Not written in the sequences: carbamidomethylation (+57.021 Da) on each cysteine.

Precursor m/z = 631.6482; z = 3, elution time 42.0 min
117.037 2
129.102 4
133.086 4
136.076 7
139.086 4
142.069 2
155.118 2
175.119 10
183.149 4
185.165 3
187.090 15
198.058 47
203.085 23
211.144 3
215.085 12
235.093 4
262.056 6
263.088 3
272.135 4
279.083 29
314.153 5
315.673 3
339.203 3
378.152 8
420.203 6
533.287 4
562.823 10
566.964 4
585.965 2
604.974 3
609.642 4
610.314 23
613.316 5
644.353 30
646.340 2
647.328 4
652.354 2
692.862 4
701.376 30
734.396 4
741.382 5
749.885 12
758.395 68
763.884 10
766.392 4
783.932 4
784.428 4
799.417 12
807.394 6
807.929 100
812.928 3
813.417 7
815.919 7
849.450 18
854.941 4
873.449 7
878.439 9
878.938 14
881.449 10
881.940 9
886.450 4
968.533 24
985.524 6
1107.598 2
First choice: MM[Oxidation]VNNYRPLQPLMNR [0.80] or M[Oxidation]MVNNYRPLQPLMNR [0.15]
Source protein: Carbonic anhydrase 5A, mitochondrial (CA5A, P35218); Neutral mass: 1891.923 Da
Ion assignments (top candidate): 136.08 -> imm(Y), 175.12 -> y1, 183.15 -> internal PL-CO, 211.14 -> internal PL, 215.09 -> b2-CH4SO, 272.14 -> y2-NH3, 279.08 -> b2, 314.15 -> b3-CH4SO, 315.67 -> y5^2, 339.20 -> internal PLQ, 378.15 -> b3, 420.20 -> y3, 533.29 -> y4, 562.82 -> y9^2, 610.31 -> p-CH4SO^3, 613.32 -> y5-NH3, 644.35 -> y10^2, 692.86 -> y11-NH3^2, 701.38 -> y11^2, 749.89 -> y12-NH3^2, 758.40 -> y6, 799.42 -> y13-NH3^2, 807.93 -> y13^2, 849.45 -> y14-CH4SO^2, 881.45 -> y14^2, 968.53 -> y8

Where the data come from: The material is from Homo sapiens. Peptides were generated by digestion with trypsin. Fragmented using HCD.